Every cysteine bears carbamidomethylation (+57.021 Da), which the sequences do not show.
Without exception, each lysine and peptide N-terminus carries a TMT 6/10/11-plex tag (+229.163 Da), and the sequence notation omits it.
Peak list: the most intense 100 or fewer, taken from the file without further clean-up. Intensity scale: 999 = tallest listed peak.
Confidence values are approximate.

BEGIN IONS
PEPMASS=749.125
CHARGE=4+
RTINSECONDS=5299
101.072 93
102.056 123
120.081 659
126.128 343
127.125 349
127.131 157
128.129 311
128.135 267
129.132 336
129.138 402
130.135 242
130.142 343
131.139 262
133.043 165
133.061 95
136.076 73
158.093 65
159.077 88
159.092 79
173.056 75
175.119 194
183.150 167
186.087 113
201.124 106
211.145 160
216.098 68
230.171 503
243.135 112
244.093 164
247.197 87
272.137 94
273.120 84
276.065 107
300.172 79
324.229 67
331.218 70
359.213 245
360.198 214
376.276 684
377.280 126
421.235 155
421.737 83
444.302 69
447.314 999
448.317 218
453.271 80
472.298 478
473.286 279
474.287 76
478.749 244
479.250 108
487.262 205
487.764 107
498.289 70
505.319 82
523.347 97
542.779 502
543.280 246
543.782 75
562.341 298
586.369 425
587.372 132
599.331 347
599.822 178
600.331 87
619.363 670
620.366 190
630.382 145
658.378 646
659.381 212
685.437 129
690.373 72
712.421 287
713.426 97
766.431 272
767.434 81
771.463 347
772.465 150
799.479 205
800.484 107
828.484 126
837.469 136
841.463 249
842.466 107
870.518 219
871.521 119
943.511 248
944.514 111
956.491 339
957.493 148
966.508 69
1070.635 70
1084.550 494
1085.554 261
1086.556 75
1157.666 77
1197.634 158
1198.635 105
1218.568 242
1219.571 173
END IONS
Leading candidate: ELWLGDCDVTNSGCSSLANVLLANR
Confidence: very strong, 99%
Explained intensity: 46%; Bond coverage: 16 of 24; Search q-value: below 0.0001; Protein match: Ribonuclease inhibitor (Rnh1, Q91VI7); Protein positions: 369-393; Taxon: Mus musculus
Assignments: 658.38 -> b3; 230.17 -> whole tag; 472.30 -> b2; 586.37 -> y5; 129.14 -> reporter; 127.13 -> reporter; 771.46 -> b4; 130.14 -> reporter; 126.13 -> reporter; 129.13 -> reporter; 128.13 -> reporter; 473.29 -> y4; 128.14 -> reporter; 131.14 -> reporter; 943.51 -> b6; 359.21 -> b1; 130.14 -> reporter; 1218.57 -> b8; 870.52 -> y8; 360.20 -> y3; 659.38 -> b3 M+1; 799.48 -> y7; 175.12 -> y1; 1219.57 -> b8 M+1; 133.04 -> imm C(cam); 127.13 -> reporter; 772.47 -> b4 M+1; 630.38 -> a3; 587.37 -> y5 M+1; 685.44 -> y6; 828.48 -> b5; 102.06 -> imm E; 871.52 -> y8 M+1; 944.51 -> b6 M+1; 800.48 -> a5; 272.14 -> y2-NH3; 159.09 -> imm W; 1157.67 -> y11; 474.29 -> y4 M+1; 331.22 -> a1; 1070.64 -> y10; 444.30 -> a2; 158.09 -> y1-NH3

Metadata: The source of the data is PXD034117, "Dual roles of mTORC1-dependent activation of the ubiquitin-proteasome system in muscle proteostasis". Origin (species): Mus musculus. The sample: material: skeletal muscle. Digestion was done with trypsin. Spectrometer: Q Exactive HF.